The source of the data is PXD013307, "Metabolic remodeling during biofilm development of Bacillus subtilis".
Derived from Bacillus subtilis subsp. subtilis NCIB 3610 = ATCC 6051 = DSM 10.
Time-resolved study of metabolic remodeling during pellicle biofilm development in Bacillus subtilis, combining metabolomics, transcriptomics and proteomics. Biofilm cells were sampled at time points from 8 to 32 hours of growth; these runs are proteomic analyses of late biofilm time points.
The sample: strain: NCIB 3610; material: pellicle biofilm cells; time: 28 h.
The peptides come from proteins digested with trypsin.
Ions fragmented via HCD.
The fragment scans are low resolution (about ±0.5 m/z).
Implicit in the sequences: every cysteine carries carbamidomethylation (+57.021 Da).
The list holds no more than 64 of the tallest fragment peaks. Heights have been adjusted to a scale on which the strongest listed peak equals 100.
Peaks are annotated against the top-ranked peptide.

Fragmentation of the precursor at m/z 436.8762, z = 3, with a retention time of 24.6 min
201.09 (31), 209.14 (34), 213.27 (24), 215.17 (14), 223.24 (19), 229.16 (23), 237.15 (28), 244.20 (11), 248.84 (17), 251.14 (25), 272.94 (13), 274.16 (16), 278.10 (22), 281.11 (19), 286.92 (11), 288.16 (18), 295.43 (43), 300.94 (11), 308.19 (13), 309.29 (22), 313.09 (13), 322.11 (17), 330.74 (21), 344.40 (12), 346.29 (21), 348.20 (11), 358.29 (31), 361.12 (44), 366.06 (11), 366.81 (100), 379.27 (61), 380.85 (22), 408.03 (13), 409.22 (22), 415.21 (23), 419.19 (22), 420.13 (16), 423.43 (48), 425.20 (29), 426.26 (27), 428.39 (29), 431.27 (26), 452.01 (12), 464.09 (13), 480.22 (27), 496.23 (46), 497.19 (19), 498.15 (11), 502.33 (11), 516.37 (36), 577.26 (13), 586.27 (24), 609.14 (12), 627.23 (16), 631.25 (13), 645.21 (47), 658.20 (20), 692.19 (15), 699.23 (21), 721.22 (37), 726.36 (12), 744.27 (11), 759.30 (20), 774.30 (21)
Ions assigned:
278.10 → y2 +MK
464.09 → y3 +W
577.26 → y4 +L
415.21 → y6^2+ +HD
586.27 → y9^2+ +VEN
237.15 → b2 +HV
366.06 → b3 +E
480.22 → b4 +N
309.29 → b5^2+ +H
366.81 → b6^2+ +D
423.43 → b7^2+ +L
516.37 → b8^2+ +W
348.20 → b3-18
209.14 → a2
Putative IDs:
1. HVENHDLWMK [99%]
Intensity explained: 28%
Backbone bonds with an ion: 8 of 9
Protein match: Stage II sporulation protein E (spoIIE, P37475)
Protein positions: 754-763
Species: Bacillus subtilis
Neutral mass: 1307.607 Da